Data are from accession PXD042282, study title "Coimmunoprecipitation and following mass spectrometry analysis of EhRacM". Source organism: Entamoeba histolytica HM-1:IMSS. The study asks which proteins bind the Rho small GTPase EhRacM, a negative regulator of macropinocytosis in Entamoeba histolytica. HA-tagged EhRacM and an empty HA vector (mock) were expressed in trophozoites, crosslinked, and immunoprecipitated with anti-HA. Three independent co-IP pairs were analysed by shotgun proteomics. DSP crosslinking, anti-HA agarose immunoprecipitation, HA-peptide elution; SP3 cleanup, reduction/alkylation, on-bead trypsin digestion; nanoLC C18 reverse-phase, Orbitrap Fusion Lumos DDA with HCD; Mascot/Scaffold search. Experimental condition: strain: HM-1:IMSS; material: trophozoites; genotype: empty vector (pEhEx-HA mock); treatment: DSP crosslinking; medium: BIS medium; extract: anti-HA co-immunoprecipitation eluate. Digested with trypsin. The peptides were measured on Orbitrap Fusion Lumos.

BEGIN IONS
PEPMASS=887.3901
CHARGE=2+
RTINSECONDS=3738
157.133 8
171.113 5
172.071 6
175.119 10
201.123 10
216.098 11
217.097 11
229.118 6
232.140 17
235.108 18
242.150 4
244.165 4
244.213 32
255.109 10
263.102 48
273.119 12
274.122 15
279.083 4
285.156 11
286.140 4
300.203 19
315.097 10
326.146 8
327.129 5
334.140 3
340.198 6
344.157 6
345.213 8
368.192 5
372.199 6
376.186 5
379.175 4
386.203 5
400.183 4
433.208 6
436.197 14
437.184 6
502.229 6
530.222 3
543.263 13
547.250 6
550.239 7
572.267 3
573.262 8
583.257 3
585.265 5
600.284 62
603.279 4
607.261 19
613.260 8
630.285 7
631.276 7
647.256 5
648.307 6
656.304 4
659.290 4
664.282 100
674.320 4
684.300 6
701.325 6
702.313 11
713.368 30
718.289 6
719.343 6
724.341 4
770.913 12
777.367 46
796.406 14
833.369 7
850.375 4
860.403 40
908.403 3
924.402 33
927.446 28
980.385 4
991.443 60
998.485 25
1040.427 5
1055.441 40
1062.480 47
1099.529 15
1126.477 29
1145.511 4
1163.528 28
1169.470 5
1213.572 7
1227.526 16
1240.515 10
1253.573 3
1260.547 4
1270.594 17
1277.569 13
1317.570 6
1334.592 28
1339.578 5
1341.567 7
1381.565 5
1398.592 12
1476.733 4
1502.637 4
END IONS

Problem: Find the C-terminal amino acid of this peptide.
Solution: Arginine, symbol R.

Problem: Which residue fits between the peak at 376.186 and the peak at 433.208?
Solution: The gap equals 57.022 and corresponds to glycine (G), which has a residue mass of 57.021.

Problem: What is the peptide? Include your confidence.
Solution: FDIGNTAMM(+15.99)IGGNGM(+15.99)GR
Estimated confidence: confident, 98%

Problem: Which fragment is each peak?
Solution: y1 +R at 175.119 | y2 +G at 232.140 | y3 +M(+15.99) at 379.175 | y4 +G at 436.197 | y5 +N at 550.239 | y6 +G at 607.261 | y7 +G at 664.282 | y8 +I at 777.367 | y9 +M(+15.99) at 924.402 | y10 +M at 1055.441 | y11 +A at 1126.477 | y12 +T at 1227.526 | y13 +N at 1341.567 | y14 +G at 1398.592 | b2 +FD at 263.102 | b3 +I at 376.186 | b4 +G at 433.208 | b5 +N at 547.250 | b8 +TAM at 850.375 | y4-CH4SO at 372.199 | y6-CH4SO at 543.263 | y7-CH4SO at 600.284 | y7-NH3 at 647.256 | y8-CH4SO at 713.368 | y9-CH4SO at 860.403 | y10-CH4SO at 991.443 | y11-CH4SO at 1062.480 | y12-CH4SO at 1163.528 | y13-CH4SO at 1277.569 | y14-CH4SO at 1334.592 | y14-NH3 at 1381.565 | b5-NH3 at 530.222 | b6-H2O at 630.285 | b6-NH3 at 631.276 | b7-H2O at 701.325 | b7-NH3 at 702.313 | b9-NH3 at 980.385 | a2 at 235.108 | int GNT-H2O at 255.109 | int GNT at 273.119 | int IGN at 285.156 | int DIG at 286.140 | int GNTA at 344.157 | int IGNT at 386.203 | int DIGN at 400.183
Likely also present: LC(+57.02)YVAEDFNEEMQK (2+, m/z 888.38): b2 at 274.122 | b3 at 437.184 | y8 at 1040.427 | y9 at 1169.470 | y10 at 1240.515 | y11 at 1339.578 | y12 at 1502.637